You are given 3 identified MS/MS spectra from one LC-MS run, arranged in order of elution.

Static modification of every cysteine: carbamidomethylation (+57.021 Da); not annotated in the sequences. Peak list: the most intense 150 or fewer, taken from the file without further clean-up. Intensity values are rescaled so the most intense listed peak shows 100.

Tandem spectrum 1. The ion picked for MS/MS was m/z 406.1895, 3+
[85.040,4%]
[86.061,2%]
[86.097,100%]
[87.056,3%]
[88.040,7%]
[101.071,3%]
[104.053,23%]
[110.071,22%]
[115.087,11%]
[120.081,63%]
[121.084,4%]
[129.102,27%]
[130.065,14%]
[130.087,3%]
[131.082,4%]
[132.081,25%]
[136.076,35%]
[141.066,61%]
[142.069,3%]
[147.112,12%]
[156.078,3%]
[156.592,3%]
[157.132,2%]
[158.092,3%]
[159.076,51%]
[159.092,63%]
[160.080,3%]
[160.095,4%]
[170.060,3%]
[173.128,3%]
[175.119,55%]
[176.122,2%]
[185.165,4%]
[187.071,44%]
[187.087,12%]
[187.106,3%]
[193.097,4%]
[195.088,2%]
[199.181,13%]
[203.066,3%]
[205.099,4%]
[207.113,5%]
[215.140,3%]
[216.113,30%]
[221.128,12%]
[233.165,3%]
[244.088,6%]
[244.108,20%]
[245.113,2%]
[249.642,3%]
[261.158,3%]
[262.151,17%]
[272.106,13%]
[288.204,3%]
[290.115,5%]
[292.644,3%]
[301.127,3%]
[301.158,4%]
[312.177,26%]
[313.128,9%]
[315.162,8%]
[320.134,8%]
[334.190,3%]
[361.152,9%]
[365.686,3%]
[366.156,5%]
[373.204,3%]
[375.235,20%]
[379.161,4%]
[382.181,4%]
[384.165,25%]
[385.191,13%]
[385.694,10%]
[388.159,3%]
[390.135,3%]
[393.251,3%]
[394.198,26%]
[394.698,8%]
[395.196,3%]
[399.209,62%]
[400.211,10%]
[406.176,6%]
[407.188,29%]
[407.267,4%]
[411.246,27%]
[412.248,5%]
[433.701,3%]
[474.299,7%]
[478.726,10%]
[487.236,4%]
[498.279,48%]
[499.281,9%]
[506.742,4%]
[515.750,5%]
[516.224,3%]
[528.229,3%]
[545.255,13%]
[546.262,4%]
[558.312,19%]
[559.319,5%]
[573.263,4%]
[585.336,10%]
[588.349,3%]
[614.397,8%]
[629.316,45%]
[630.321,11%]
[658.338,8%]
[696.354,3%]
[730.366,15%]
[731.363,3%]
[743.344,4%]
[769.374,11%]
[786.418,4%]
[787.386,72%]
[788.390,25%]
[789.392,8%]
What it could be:
1) AN(deam)GWGTMVSHR (confidence 0.99)
Calculated mass: 1215.5455 Da
Precursor error: +1.0 ppm
Species: Nezara viridula
Assigned peaks: 104.05 (imm M); 110.07 (imm H); 156.59 (y2²⁺); 158.09 (y1-NH3); 159.08 (a2); 159.09 (imm W); 160.08 (a2 isotope); 160.10 (imm W isotope); 175.12 (y1); 176.12 (y1 isotope); 187.07 (b2); 187.11 (int VS); 216.11 (int GW-CO); 244.11 (int GW); 245.11 (int GW isotope); 249.64 (y4²⁺); 272.11 (int GTM-H2O); 290.12 (int GTM); 301.13 (int GWG); 312.18 (y2); 315.16 (y5²⁺); 365.69 (y6²⁺); 382.18 (y3-NH3); 385.19 (y7-H2O²⁺); 385.69 (y7-H2O²⁺ isotope); 394.20 (y7²⁺); 394.70 (y7²⁺ isotope); 395.20 (y7²⁺ 2nd isotope); 399.21 (y3); 400.21 (y3 isotope); 478.73 (y8-NH3²⁺); 487.24 (y8²⁺); 498.28 (y4); 499.28 (y4 isotope); 506.74 (y9-H2O²⁺); 515.75 (y9²⁺); 573.26 (y10²⁺); 629.32 (y5); 630.32 (y5 isotope); 730.37 (y6); 769.37 (y7-H2O); 787.39 (y7); 788.39 (y7 isotope); 789.39 (y7 2nd isotope)

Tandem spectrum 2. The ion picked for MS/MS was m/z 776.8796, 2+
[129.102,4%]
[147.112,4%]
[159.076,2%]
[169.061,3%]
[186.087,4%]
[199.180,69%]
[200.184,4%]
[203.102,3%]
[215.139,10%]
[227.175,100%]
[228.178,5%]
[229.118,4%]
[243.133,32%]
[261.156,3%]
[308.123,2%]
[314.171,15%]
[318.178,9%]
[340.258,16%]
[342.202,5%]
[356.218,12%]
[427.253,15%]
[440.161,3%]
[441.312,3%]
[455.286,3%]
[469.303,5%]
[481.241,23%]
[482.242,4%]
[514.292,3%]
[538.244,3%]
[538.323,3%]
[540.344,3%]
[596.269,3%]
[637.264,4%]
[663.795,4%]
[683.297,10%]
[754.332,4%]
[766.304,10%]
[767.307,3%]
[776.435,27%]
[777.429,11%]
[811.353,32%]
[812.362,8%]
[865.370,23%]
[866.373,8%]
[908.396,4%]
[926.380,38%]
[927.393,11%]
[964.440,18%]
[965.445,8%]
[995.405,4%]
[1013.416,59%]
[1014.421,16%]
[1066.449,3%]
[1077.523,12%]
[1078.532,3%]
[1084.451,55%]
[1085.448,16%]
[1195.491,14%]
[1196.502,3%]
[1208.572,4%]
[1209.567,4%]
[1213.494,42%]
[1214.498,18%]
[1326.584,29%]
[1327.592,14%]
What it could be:
1) ILIEASN(deam)GASDYGNK (confidence 0.99)
Calculated mass: 1551.7417 Da
Precursor error: +1.9 ppm
Species: Nezara viridula
Assigned peaks: 129.10 (y1-H2O); 147.11 (y1); 159.08 (int AS); 199.18 (a2); 200.18 (a2 isotope); 215.14 (int IE-CO); 227.18 (b2); 228.18 (b2 isotope); 243.13 (int IE); 261.16 (y2); 314.17 (int IEA); 318.18 (y3); 340.26 (b3); 356.22 (int LIE); 427.25 (int LIEA); 469.30 (b4); 481.24 (y4); 482.24 (y4 isotope); 540.34 (b5); 596.27 (y5); 663.80 (y13²⁺); 683.30 (y6); 754.33 (y7); 811.35 (y8); 812.36 (y8 isotope); 926.38 (y9); 995.41 (y10-H2O); 1013.42 (y10); 1014.42 (y10 isotope); 1066.45 (y11-H2O); 1084.45 (y11); 1085.45 (y11 isotope); 1195.49 (y12-H2O); 1196.50 (y12-H2O isotope); 1213.49 (y12); 1214.50 (y12 isotope); 1326.58 (y13); 1327.59 (y13 isotope)

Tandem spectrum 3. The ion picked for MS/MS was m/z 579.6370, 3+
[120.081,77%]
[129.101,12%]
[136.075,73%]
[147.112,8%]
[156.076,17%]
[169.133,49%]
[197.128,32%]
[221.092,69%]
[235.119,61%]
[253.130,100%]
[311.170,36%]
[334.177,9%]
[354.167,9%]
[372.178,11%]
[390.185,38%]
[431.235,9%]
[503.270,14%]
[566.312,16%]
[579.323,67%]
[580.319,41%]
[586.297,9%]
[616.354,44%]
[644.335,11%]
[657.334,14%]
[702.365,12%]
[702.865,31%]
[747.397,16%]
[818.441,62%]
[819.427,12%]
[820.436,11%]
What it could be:
1) YGLPVNFQAMLIHPH (confidence 0.99)
Calculated mass: 1735.8868 Da
Precursor error: +1.3 ppm
Species: Nezara viridula
Assigned peaks: 120.08 (imm F); 136.08 (imm Y); 156.08 (y1); 169.13 (int PV-CO); 197.13 (int PV); 221.09 (b2); 235.12 (y2-H2O); 253.13 (y2); 311.17 (int PVN); 334.18 (b3); 372.18 (y3-H2O); 390.19 (y3); 431.24 (b4); 503.27 (y4); 586.30 (int PVNFQ); 616.35 (y5); 644.34 (b6); 657.33 (int PVNFQA); 702.37 (y12²⁺); 747.40 (y6); 818.44 (y7)

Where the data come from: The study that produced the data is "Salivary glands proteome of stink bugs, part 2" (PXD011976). The sample is from Nezara viridula. Protease: trypsin. Spectra were acquired on Q Exactive Plus.